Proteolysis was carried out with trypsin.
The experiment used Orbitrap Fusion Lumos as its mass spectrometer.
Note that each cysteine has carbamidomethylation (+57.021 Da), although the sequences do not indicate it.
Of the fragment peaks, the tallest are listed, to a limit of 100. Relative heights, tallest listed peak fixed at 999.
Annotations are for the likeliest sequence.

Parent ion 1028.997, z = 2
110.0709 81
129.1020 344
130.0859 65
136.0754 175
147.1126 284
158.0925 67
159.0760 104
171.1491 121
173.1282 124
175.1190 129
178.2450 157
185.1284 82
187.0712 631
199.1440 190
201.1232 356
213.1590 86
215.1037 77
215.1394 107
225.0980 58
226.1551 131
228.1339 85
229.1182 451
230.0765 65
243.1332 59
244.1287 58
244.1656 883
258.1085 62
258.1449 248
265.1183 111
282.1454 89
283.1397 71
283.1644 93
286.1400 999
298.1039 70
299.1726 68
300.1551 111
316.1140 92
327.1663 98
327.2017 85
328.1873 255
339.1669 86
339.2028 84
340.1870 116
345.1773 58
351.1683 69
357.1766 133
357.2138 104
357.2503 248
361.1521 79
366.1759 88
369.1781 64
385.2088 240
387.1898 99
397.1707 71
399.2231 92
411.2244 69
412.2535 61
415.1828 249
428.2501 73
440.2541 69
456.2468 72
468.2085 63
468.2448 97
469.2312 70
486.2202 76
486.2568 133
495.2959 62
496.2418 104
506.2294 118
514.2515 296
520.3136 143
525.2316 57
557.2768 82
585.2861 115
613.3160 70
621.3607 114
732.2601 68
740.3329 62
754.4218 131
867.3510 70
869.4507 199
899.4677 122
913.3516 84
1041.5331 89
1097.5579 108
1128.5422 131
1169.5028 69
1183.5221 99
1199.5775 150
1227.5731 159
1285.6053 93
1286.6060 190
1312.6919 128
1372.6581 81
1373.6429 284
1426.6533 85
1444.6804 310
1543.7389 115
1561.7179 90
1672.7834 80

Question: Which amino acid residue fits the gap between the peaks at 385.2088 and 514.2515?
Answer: The difference is 129.0427, which corresponds to glutamate (E), residue mass 129.0426.

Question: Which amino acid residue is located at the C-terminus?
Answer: Lysine (K)

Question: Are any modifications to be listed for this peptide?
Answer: No reportable modification.

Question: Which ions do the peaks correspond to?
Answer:
m/z 147.1126: y1 +K
m/z 244.1656: y2 +P
m/z 357.2503: y3 +L
m/z 520.3136: y4 +Y
m/z 621.3607: y5 +T
m/z 1128.5422: y9
m/z 1199.5775: y10 +A
m/z 1286.6060: y11 +S
m/z 1373.6429: y12 +S
m/z 1444.6804: y13 +A
m/z 1543.7389: y14 +V
m/z 1672.7834: y15 +E
m/z 187.0712: b2 +GE
m/z 286.1400: b3 +V
m/z 385.2088: b4 +V
m/z 514.2515: b5 +E
m/z 613.3160: b6 +V
m/z 129.1020: y1-H2O
m/z 130.0859: y1-NH3
m/z 226.1551: y2-H2O
m/z 1426.6533: y13-H2O
m/z 496.2418: b5-H2O
m/z 159.0760: a2
m/z 258.1449: a3
m/z 357.2138: a4
m/z 486.2568: a5
m/z 171.1491: int VV-CO
m/z 199.1440: int VV
m/z 201.1232: int EV-CO
m/z 229.1182: int EV
m/z 230.0765: int DN
m/z 265.1183: int YT
m/z 282.1454: int EVA-H2O
m/z 300.1551: int EVA
m/z 328.1873: int EVV
m/z 345.1773: int VASS
m/z 387.1898: int EVAS
m/z 399.2231: int VEVA
m/z 136.0754: immonium Y

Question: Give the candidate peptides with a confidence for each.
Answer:
1. GEVVEVASSADDNYTYLPK [0.90]

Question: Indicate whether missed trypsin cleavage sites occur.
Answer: Missed cleavages: none.

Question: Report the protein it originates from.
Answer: Phosphoserine aminotransferase (serC, A0A2D3L5L3), residues 111 to 129.

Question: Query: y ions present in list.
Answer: y1, y2, y3, y4, y5, y9, y10, y11, y12, y13, y14 and y15.

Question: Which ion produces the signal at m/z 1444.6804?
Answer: It is y13 at m/z 1444.6804: the last 13 residues (ASSADDNYTYLPK), charge 1+.